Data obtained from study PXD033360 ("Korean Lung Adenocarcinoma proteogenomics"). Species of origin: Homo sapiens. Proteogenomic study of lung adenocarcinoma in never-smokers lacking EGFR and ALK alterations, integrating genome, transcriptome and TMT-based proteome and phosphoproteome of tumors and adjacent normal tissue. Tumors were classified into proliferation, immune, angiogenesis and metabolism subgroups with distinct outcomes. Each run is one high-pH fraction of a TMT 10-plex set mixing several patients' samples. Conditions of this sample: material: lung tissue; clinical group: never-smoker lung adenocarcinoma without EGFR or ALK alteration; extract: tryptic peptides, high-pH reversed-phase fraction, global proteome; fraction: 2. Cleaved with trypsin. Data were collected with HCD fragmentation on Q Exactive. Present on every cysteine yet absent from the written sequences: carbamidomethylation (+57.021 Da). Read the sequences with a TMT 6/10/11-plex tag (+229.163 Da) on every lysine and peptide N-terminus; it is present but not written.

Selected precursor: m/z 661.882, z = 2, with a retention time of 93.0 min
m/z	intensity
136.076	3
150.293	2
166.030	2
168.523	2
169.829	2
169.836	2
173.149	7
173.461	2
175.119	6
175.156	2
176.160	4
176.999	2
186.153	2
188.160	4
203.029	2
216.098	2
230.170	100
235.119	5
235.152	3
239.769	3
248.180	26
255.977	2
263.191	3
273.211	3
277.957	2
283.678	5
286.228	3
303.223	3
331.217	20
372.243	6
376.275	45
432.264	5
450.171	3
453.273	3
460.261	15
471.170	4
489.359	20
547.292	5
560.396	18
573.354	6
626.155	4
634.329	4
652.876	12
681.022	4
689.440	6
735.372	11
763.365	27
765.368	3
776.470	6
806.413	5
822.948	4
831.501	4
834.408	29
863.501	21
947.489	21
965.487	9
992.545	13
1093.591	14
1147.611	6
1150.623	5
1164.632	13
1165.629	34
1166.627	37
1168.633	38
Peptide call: TESSEALK
Chance of being right: 0.99
Cleavages seen: 7 of 7 | Residues the ladder does not order: none
Identified fragments: 230.170 tag ion, 303.223 a1, 331.217 b1, 376.275 y1, 460.261 b2, 489.359 y2, 547.292 b3, 560.396 y3, 634.329 b4, 652.876 parent-H2O²⁺, 689.440 y4, 735.372 a5, 763.365 b5, 776.470 y5, 806.413 a6, 834.408 b6, 863.501 y6, 947.489 b7, 992.545 y7